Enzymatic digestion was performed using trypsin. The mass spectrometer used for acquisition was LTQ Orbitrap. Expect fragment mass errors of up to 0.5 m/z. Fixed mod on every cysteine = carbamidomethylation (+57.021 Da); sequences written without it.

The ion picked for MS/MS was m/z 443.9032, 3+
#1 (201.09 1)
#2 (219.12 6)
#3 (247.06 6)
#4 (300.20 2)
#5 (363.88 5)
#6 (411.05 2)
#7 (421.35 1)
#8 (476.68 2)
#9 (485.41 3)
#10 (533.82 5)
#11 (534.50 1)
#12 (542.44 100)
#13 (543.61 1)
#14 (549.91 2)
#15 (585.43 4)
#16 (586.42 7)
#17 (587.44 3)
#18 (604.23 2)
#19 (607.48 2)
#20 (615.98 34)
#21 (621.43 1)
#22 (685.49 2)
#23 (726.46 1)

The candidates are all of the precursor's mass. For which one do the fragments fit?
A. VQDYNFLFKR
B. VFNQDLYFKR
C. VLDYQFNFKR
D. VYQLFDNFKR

B

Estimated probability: 99%
Peak identities:
542.44 → y8++
615.98 → y9++
219.12 → a2
247.06 → b2
363.88 → y5++
485.41 → y7++
604.23 → b5